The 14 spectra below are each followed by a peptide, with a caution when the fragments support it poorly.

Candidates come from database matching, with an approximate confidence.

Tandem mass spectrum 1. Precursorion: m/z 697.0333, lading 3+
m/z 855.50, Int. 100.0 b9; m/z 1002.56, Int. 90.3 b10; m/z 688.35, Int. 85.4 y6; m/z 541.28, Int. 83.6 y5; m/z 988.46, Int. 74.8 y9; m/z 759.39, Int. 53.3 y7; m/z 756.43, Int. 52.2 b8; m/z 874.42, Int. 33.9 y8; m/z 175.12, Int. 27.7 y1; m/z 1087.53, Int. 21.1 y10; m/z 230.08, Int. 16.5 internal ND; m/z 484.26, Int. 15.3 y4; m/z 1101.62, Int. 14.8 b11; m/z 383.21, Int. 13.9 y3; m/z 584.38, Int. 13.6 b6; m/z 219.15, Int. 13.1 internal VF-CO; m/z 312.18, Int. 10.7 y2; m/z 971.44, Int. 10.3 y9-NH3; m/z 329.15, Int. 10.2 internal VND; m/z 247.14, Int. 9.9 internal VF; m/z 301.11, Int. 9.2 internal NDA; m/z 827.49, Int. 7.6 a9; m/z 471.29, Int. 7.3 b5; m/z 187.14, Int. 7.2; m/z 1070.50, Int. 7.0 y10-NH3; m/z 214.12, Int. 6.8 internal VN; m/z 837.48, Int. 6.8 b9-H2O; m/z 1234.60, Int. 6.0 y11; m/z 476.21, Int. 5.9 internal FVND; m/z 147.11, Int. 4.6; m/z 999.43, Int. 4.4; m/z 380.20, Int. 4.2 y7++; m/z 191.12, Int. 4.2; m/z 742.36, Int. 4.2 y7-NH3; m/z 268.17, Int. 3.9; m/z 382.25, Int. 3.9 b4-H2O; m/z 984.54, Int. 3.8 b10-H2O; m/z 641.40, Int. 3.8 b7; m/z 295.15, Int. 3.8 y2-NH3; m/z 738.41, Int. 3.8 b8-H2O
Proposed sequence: KGLTALGDVFVNDAFGTAHR (99%)

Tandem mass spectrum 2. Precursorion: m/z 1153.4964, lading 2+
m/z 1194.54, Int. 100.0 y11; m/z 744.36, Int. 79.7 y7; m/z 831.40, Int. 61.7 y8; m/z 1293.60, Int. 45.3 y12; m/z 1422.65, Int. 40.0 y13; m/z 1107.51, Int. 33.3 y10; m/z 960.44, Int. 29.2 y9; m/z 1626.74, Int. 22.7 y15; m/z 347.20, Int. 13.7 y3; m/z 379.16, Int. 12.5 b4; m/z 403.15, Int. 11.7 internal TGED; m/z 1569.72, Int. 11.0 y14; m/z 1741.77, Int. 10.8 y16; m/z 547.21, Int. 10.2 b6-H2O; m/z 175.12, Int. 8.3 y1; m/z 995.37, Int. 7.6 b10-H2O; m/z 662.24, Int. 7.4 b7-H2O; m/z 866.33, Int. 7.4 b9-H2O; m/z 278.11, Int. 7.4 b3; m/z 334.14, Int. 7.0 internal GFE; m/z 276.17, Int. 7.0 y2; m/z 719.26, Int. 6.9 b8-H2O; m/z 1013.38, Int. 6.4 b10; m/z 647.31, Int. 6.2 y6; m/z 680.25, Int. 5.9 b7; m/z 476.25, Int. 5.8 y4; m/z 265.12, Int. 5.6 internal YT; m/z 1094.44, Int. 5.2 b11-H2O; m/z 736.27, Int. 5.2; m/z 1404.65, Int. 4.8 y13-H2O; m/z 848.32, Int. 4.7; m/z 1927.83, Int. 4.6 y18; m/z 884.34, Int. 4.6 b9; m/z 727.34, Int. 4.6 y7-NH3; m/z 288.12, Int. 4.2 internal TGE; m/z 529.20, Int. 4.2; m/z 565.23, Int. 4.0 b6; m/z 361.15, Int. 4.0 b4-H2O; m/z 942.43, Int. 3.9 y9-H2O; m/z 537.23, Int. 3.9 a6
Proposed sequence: GGYTGEDGFEVSFESPGNEATR (99%)

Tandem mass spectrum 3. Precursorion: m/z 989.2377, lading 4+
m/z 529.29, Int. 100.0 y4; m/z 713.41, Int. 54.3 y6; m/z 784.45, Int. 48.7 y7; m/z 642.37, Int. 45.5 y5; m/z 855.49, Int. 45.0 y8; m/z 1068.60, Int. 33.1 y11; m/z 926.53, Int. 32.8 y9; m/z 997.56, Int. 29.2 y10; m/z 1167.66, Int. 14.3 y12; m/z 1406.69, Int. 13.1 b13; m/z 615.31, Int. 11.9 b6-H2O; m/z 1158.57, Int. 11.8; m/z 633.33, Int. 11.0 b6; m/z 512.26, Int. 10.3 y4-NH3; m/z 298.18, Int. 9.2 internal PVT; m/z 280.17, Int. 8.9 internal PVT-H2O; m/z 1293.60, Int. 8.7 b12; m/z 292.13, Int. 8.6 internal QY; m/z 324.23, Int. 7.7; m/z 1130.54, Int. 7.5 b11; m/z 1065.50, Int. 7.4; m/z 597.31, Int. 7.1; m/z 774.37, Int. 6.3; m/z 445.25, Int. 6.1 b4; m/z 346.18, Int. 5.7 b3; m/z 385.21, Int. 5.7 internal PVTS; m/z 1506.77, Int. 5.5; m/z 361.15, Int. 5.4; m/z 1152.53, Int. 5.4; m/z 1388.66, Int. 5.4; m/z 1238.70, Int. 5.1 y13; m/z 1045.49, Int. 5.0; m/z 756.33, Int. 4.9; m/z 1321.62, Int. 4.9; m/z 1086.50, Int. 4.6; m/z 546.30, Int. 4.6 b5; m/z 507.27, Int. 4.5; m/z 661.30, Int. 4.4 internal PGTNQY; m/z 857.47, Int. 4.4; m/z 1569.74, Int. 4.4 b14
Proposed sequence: TFPVTSPGTNQYLYQSASAQTSDAEAAVAAAAAALPAWR (90%)

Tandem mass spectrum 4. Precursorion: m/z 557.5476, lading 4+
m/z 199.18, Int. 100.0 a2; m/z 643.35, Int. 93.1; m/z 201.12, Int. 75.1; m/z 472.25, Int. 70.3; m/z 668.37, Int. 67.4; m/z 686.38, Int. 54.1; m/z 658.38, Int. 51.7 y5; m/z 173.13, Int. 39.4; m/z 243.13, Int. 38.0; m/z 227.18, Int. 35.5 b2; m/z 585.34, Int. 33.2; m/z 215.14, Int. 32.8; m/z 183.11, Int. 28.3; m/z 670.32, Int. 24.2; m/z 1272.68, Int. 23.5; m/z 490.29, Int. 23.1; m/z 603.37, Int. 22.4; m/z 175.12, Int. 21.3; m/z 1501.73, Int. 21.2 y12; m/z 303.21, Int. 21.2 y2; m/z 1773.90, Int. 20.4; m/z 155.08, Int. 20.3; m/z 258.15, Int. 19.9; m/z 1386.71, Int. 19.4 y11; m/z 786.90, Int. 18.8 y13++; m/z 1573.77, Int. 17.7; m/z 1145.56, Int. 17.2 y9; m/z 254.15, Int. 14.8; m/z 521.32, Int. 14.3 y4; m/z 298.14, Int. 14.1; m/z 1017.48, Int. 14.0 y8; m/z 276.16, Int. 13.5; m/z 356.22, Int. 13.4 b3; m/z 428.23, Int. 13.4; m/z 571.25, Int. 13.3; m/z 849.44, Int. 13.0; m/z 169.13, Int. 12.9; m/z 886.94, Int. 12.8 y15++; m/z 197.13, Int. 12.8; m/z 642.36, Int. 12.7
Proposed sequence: ILEVSLADLQKDEDHAFRK (99%)

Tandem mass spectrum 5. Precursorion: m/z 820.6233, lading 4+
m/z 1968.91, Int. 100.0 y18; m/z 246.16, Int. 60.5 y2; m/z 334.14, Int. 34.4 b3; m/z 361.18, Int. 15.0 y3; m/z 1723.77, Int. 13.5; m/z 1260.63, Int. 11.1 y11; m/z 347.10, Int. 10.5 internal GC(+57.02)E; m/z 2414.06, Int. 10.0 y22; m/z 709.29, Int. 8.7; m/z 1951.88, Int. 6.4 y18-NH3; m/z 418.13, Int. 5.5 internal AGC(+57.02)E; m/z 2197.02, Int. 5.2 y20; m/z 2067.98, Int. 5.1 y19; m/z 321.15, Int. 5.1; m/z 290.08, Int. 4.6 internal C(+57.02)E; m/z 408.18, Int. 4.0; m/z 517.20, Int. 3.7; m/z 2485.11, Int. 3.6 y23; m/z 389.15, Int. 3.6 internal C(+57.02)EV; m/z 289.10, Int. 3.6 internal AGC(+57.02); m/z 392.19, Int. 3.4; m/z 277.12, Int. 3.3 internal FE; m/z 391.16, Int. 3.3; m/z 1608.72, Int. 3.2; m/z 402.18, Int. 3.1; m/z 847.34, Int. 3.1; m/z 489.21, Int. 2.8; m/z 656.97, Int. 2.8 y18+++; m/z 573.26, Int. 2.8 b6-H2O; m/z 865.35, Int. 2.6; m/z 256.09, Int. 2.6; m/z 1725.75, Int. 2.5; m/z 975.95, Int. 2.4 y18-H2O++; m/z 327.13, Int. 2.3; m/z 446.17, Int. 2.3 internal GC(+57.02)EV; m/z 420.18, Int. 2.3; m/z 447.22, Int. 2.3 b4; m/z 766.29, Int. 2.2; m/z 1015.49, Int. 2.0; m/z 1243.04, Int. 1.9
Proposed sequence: GFEIGSGFAGC(+57.02)EVPGSTHNDAFIRAPEDDAR (90%)

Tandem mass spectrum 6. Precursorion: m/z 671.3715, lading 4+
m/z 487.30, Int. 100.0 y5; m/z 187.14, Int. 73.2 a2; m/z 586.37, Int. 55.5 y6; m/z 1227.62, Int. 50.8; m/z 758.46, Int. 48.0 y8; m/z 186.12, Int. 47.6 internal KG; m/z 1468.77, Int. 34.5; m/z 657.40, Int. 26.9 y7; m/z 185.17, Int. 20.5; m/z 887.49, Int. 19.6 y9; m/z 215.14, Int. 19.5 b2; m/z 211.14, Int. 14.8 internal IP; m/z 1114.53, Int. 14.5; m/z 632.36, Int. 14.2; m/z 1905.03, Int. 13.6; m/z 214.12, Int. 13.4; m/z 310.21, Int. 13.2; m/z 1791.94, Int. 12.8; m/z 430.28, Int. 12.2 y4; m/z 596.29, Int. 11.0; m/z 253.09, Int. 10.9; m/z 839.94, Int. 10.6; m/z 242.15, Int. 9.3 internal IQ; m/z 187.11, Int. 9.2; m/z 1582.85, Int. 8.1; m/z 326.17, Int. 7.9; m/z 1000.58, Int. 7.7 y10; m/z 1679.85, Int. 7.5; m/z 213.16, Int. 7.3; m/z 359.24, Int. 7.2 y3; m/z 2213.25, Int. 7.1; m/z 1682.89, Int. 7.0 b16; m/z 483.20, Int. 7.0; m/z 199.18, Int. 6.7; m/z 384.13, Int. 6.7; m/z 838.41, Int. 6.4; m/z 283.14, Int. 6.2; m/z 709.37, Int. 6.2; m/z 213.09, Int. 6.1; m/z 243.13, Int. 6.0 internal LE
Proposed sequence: TIPGDKKGESDISIIQLETAVGAAIR (90%)

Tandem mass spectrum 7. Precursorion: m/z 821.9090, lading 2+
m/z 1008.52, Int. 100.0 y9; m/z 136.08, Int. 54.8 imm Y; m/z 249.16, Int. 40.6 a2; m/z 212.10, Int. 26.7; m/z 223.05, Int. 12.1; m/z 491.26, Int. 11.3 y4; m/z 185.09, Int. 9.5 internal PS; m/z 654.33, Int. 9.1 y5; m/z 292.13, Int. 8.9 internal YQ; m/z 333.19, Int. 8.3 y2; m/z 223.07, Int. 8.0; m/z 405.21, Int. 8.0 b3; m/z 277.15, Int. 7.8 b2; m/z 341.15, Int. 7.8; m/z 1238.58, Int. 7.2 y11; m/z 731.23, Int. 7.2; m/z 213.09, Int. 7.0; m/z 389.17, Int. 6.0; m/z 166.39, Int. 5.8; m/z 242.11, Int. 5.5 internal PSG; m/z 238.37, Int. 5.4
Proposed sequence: LYQTEPSGIYSAWK (90%)

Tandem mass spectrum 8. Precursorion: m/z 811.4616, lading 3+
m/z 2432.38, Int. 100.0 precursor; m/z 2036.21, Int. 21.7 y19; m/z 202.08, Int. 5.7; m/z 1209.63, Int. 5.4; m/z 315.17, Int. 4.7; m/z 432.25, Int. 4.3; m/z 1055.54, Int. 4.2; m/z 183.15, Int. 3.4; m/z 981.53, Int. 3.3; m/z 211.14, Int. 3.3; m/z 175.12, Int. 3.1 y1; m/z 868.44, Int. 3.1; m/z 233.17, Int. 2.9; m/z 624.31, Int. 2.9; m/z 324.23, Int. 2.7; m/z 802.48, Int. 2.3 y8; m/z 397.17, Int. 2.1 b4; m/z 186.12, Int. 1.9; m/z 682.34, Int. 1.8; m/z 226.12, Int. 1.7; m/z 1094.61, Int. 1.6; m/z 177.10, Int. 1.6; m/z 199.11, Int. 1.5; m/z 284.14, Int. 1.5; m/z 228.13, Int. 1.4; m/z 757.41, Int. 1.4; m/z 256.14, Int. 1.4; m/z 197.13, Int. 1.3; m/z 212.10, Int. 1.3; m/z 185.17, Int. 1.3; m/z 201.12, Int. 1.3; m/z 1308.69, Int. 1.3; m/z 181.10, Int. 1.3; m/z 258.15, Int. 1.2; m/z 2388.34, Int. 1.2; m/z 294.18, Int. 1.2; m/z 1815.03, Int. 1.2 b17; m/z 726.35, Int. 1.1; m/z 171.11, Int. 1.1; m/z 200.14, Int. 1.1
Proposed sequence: (-17.03)-QAVDVSPLRRVNQAIALLTTGAR (60%)

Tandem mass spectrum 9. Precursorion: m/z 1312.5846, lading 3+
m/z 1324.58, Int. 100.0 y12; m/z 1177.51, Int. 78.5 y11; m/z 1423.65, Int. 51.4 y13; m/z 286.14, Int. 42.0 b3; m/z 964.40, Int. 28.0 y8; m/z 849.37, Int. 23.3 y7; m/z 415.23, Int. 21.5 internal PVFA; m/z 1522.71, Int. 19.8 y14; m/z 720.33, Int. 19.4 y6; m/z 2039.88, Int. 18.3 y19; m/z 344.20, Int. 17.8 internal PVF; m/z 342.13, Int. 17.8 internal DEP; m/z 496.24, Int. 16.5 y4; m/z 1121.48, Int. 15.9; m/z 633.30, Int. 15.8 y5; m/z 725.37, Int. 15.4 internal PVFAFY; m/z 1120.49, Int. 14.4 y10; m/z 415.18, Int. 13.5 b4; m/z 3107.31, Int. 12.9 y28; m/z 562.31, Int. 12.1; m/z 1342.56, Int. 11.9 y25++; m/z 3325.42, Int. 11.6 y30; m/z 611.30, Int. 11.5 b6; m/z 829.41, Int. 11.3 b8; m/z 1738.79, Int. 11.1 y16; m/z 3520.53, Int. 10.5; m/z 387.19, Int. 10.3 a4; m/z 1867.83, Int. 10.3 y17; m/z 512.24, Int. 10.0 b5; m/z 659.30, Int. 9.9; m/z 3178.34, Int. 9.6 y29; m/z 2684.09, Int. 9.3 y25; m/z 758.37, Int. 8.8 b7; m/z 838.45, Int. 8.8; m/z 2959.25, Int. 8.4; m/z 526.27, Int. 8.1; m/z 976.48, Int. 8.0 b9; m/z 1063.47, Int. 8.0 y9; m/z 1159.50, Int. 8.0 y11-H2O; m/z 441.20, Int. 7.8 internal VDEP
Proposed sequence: AVDEPVFAFYLGDTNEQGDESEVVFGGVDESHYEGK (99%)

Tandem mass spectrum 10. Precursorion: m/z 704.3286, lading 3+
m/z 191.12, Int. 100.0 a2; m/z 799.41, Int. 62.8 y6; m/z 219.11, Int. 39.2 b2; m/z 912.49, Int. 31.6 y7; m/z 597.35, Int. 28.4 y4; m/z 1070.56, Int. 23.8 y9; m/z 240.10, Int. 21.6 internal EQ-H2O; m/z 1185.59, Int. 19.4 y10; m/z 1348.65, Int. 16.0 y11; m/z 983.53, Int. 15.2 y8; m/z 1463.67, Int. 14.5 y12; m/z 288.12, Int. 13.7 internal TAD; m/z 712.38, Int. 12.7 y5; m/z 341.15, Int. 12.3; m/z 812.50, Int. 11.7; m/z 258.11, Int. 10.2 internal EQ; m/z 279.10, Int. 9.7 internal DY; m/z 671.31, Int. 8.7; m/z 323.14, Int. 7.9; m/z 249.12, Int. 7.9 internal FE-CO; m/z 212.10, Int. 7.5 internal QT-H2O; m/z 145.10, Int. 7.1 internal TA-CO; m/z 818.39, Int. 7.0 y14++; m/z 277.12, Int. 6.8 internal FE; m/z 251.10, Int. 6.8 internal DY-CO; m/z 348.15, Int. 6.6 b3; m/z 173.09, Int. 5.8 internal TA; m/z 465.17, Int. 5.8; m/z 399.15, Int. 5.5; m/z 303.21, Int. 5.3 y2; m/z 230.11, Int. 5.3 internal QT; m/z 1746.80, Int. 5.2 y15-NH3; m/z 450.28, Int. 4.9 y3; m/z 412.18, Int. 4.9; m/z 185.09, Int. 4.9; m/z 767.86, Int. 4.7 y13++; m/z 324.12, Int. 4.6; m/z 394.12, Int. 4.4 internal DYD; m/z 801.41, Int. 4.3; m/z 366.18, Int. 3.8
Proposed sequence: AFEQTADYDSAISDFFRK (99%)

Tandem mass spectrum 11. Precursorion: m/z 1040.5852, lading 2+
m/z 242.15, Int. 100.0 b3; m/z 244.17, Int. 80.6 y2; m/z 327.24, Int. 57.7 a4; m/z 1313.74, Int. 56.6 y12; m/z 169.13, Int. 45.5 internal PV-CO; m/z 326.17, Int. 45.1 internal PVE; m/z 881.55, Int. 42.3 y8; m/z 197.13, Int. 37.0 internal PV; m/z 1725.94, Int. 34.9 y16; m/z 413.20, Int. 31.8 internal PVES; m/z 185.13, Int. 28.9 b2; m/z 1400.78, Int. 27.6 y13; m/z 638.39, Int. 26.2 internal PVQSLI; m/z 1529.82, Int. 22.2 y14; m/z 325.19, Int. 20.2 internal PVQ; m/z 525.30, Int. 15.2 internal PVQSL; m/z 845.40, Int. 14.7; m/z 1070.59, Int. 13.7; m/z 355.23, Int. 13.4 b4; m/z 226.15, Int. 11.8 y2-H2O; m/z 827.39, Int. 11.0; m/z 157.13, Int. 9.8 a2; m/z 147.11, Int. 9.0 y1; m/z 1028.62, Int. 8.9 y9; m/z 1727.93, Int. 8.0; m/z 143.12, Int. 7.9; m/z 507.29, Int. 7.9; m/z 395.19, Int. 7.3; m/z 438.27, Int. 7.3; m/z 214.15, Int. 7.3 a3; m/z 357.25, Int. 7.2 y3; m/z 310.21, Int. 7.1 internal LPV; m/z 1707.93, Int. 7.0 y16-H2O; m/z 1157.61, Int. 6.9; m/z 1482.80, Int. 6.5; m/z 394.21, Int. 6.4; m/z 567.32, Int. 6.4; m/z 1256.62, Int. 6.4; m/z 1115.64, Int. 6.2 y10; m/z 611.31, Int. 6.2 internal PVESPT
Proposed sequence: LAGLPVESPTSFPVQSLIPK (99%)

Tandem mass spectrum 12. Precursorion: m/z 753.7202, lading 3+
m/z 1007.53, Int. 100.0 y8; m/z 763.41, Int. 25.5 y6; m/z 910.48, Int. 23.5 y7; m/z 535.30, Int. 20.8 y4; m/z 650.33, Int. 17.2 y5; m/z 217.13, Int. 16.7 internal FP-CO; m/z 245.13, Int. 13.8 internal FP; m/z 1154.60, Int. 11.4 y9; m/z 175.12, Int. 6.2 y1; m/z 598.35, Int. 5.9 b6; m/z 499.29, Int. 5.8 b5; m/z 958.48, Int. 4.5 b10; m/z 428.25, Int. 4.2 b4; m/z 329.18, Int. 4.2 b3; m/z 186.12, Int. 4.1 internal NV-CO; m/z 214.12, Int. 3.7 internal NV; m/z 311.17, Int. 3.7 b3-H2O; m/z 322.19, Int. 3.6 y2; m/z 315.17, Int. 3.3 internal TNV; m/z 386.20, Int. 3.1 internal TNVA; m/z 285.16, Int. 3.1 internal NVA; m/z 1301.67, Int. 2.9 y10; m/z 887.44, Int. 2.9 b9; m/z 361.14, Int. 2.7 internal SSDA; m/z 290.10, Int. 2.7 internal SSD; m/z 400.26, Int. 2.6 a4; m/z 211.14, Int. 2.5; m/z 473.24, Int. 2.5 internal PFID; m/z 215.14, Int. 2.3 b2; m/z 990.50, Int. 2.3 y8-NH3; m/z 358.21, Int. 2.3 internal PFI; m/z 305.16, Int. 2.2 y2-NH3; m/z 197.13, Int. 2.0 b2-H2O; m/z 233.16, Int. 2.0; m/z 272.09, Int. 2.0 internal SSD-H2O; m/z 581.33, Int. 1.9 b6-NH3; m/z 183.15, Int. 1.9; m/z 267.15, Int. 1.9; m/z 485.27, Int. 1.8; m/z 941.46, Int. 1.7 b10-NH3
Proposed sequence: LTNVAVSSDAFFPFIDNVFR (99%)

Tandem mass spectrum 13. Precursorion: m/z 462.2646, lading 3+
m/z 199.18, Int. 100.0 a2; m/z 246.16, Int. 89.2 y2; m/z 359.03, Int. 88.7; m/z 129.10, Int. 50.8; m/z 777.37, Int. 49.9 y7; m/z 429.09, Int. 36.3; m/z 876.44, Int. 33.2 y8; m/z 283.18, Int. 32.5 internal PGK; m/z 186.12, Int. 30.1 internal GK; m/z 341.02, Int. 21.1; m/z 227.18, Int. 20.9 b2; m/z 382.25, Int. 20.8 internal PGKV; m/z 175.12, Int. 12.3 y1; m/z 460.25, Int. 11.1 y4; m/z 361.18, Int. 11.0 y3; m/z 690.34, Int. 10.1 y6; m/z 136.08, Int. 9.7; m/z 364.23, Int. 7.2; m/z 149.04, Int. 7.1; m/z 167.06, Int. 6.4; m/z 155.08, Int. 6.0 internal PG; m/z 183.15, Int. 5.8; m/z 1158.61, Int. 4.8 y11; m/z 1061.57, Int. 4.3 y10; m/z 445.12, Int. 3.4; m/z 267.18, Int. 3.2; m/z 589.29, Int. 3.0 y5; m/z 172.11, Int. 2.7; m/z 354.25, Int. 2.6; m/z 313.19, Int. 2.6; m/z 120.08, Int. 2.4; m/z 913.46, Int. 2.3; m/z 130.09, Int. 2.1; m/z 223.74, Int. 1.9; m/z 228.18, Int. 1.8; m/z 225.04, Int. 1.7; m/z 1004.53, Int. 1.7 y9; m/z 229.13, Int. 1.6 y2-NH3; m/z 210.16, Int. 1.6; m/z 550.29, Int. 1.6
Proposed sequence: IIPGKVSTEVDAR (99%)

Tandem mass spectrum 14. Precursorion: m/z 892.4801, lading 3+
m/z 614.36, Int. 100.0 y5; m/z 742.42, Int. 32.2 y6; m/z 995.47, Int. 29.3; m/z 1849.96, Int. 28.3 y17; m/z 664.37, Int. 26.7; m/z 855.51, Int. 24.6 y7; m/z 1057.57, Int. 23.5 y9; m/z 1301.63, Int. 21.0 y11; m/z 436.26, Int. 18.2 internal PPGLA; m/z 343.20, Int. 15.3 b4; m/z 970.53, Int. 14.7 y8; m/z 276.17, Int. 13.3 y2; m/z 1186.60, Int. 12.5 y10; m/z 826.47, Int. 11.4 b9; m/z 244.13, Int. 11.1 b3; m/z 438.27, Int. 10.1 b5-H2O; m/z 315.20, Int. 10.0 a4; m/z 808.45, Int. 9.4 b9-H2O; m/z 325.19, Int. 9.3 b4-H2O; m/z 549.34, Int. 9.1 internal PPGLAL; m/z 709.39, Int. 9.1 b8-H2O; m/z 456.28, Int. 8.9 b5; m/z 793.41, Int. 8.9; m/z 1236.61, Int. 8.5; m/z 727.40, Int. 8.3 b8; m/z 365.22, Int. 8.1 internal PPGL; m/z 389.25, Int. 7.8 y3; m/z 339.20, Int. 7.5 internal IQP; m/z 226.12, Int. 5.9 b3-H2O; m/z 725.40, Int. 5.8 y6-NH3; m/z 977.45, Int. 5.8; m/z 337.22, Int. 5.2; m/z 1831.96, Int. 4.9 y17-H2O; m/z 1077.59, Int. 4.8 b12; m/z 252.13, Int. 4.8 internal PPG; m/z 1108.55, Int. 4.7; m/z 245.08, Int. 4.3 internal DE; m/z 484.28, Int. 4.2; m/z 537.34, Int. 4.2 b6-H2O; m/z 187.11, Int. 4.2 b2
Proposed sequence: SVGVIVDGVPPGLALDESDIQPQLTR (99%)

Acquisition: Species: Verticillium dahliae JR2. The study examines how the transcription factor Vta3 of the tomato wilt fungus Verticillium dahliae controls virulence genes and the regulator Mtf1. For proteomics, GFP-Trap pull-downs from the wild type, a free-GFP strain and a Vta3-GFP strain tested whether Mtf1 co-purifies with Vta3. The digesting enzyme was trypsin. The instrument used was Q Exactive HF. Note that fragments of known charge are reported as if singly charged.